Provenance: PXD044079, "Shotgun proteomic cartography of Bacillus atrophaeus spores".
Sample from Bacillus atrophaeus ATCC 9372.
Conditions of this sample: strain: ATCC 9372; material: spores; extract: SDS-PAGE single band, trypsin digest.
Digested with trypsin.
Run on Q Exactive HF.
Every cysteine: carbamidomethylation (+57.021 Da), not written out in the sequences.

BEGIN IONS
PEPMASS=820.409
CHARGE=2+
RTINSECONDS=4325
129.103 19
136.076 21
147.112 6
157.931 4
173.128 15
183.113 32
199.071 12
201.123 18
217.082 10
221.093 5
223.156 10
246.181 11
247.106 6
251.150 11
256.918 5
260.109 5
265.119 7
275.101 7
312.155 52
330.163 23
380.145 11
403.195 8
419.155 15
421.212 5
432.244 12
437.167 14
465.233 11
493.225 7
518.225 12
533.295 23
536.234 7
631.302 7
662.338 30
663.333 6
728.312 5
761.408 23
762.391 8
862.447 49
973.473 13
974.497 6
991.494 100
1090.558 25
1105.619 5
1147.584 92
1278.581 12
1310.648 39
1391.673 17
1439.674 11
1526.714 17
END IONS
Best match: ISEYGVETVETGEVK
Conf.: very strong
Competing matches: none in contention
Modified residues: none | Formula: C71H114N16O28 | Monoisotopic mass: 1638.7988 Da | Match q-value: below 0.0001 | Protein: DNA-directed DNA polymerase (BATR1942_12055, A0ABN3ZF81) | Position in protein: 277-291 | Measured neutral mass: 1638.803 Da | Order not fixed by the main ion series: G12-E13
Fragment assignments: y1 at 147.112; y2 at 246.181; y4 at 432.244; y5 at 533.295; y6 at 662.338; y7 at 761.408; y8 at 862.447; y9 at 991.494; y10 at 1090.558; y11 at 1147.584; y12 at 1310.648; y13 at 1439.674; y14 at 1526.714; b2 at 201.123; b3 at 330.163; b4 at 493.225; y1-H2O at 129.103; y9-H2O at 973.473; b2-H2O at 183.113; b3-H2O at 312.155; b6-H2O at 631.302; a2 at 173.128; a4 at 465.233; internal SE-H2O at 199.071; internal SE at 217.082; internal YG at 221.093; internal SEY at 380.145; internal SEYG at 437.167; imm Y at 136.076